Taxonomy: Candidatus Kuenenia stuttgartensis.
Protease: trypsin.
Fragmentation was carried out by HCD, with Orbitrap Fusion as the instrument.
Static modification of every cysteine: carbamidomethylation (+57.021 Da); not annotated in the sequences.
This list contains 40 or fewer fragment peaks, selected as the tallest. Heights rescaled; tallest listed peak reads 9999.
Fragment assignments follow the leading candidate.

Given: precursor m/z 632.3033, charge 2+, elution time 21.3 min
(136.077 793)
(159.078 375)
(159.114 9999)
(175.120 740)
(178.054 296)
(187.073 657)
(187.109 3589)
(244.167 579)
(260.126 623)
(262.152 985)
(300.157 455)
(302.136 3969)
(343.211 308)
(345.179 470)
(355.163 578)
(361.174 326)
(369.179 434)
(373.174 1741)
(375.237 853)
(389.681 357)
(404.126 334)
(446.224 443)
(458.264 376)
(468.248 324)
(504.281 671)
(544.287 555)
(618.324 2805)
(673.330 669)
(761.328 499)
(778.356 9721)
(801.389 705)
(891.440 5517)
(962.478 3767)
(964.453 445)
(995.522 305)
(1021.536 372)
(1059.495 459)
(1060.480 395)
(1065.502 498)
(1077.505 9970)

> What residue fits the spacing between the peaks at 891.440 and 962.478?
That is a gap of 71.038, so it matches alanine (A) (residue mass 71.037).

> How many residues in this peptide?
Its length is 11 residues.

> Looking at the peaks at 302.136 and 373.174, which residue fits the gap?
The two peaks differ by 71.038; this matches alanine (A), residue mass 71.037.

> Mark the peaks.
159.078: internal DA-CO, 159.114: a2, 175.120: y1, 187.073: internal DA, 187.109: b2, 262.152: y2, 300.157: internal DAL, 302.136: b3, 345.179: a4, 355.163: b4-H2O, 373.174: b4, 375.237: y3, 389.681: y6^2+, 404.126: internal CNE, 446.224: y7^2+, 468.248: b5-H2O, 504.281: y4, 618.324: y5, 761.328: y6-NH3, 778.356: y6, 891.440: y7, 962.478: y8, 1059.495: y9-H2O, 1060.480: y9-NH3, 1077.505: y9

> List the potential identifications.
SVDALCNELSR
P(correct): 99%
Alternatives: none

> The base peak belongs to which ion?
The identity of the m/z 159.114 peak is a2: the first 2 residues (SV), charge 1+, minus CO.